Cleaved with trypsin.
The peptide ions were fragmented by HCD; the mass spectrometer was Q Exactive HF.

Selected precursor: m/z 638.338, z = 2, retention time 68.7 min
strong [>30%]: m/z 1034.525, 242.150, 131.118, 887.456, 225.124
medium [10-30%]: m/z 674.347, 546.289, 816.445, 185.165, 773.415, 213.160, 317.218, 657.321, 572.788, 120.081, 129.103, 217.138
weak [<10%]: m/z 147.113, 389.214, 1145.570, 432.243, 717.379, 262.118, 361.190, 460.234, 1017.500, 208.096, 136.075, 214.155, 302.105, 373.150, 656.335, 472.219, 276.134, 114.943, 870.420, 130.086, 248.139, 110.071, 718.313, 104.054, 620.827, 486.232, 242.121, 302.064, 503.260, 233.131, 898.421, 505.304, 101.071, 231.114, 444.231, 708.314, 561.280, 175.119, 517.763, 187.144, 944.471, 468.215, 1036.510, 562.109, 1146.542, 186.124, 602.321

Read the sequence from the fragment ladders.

With a charge of 2+, the precursor at m/z 638.338 amounts to 1274.661 Da as a neutral molecule.

From the C-terminus, the y series, with water plus one proton (19.018) as its origin:
y1 147.113: +128.095 = K
y3 317.218: +170.105 = a gap that fits A + V, or G + L/I (order open)
y4 432.243: +115.025 = D
y5 546.289: +114.046 = N
y6 674.347: +128.058 = Q
y7 773.415: +99.068 = V
y8 887.456: +114.041 = N
y9 1034.525: +147.069 = F
From the last y ion to the whole peptide (MH+): 241.14 = a gap that fits L/I + Q (order open)

Take a proton (1.007) as the start and read the b series from the N-terminus:
b2 242.150: +241.143 = a gap that fits L/I + Q (order open)
b3 389.214: +147.064 = F
b4 503.260: +114.046 = N
b5 602.321: +99.061 = V

What the steps support is {241.143}FNVQND{170.105}K; they leave the rest open.

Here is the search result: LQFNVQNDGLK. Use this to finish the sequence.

LQ accounts for the 241.143 gap (calc. 241.143).
GL accounts for the 170.105 gap (calc. 170.106).
The whole peptide comes to 1274.662 Da, against 1274.661 measured.

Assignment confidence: confident, 99%
What each peak is:
101.071	imm(Q)
120.081	imm(F)
129.103	y1-H2O
130.086	y1-NH3
147.113	y1
214.155	a2
225.124	b2-NH3
242.150	b2
248.139	int QF-CO
262.118	int FN
276.134	int QF
317.218	y3
389.214	b3
432.243	y4
444.231	y8++
486.232	b4-NH3
503.260	b4
517.763	y9++
546.289	y5
572.788	y10-H2O++
602.321	b5
656.335	y6-H2O
657.321	y6-NH3
674.347	y6
773.415	y7
870.420	y8-NH3
887.456	y8
1017.500	y9-NH3
1034.525	y9
1145.570	y10-NH3